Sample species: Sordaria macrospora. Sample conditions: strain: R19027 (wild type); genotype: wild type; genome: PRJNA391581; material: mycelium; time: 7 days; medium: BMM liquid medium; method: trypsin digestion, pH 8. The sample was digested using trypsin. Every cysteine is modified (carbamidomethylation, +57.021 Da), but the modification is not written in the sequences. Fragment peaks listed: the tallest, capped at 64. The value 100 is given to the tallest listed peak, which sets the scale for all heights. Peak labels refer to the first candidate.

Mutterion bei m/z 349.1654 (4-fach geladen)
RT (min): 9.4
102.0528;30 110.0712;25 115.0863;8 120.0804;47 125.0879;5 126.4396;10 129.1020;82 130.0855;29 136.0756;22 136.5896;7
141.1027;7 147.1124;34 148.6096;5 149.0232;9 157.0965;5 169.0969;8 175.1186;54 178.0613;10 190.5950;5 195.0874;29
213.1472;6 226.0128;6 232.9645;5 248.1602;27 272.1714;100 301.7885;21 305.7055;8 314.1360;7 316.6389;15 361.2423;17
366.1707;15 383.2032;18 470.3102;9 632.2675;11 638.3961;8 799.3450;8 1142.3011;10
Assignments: 110.07 is imm. H; 120.08 is imm. F; 136.08 is imm. Y; 136.59 is y2^2; 175.12 is y1; 195.09 is b2; 272.17 is y2; 314.14 is b3-H2O; 316.64 is b5^2; 366.17 is b6^2; 383.20 is y3-H2O; 632.27 is b5
Top candidate: GHHYHVFDEPR
Confidence in the match: 99%
Mods: none
Chemical formula: C63H84N20O17
Explained intensity: 49%
Bonds covered: 5 of 10
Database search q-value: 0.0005
Protein match: Calcofluor white hypersensitive protein (SMACR_08550, A0A8S9A4L3)
Residues whose order the peaks leave open: G1-H2, H3-H5, F7-E9